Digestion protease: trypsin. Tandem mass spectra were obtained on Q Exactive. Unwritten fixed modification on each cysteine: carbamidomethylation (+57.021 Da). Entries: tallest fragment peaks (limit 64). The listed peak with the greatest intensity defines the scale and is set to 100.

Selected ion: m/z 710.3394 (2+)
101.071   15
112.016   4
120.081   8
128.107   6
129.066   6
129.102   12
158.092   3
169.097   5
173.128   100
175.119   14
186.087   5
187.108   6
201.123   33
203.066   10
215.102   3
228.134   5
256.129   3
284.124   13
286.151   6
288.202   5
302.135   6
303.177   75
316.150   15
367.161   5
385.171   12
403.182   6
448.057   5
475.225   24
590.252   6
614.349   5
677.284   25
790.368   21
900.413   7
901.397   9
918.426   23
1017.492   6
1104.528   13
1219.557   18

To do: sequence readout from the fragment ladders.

Taking the precursor at m/z 710.3394 with its charge of 2+, we get a neutral mass of 1418.664 Da.

y series (read from the C-terminus; start 19.018, water plus a proton):
y1 175.119: +156.101 = R
y2 303.177: +128.058 = Q
y4 475.225: +172.048 = perhaps D + G (order unknown)
y5 590.252: +115.027 = D
y6 677.284: +87.032 = S
y7 790.368: +113.084 = L/I
y8 918.426: +128.058 = Q
y9 1017.492: +99.066 = V
y10 1104.528: +87.036 = S
y11 1219.557: +115.029 = D
From the final y ion to the full peptide (MH+): 200.11 = perhaps L/I + S, or T + V (order unknown)

b ladder as read from the N-terminus, with a proton (1.007) as the base:
b2 201.123: +200.116 = perhaps L/I + S, or T + V (order unknown)
b3 316.150: +115.027 = D
b4 403.182: +87.032 = S

Combined: [200.116]DSVQLSD[172.048]QR. These steps give only the mass of each gap. L stands for leucine or isoleucine, which have the same mass.

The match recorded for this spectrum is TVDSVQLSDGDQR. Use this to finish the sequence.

TV accounts for the 200.116 gap (calc. 200.116).
GD accounts for the 172.048 gap (calc. 172.048).
The peptide's calculated mass is 1418.664 Da.

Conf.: 0.99
Peak labels: imm Q at 101.071; y1-NH3 at 158.092; internal-SV-H2O at 169.097; a2 at 173.128; y1 at 175.119; internal-SV at 187.108; b2 at 201.123; internal-DS at 203.066; internal-VD at 215.102; internal-VQ at 228.134; internal-VDS-H2O at 284.124; y2-NH3 at 286.151; internal-VDS at 302.135; y2 at 303.177; b3 at 316.150; b4-H2O at 385.171; b4 at 403.182; y4 at 475.225; y5 at 590.252; y6 at 677.284; y7 at 790.368; y8-H2O at 900.413; y8-NH3 at 901.397; y8 at 918.426; y9 at 1017.492; y10 at 1104.528; y11 at 1219.557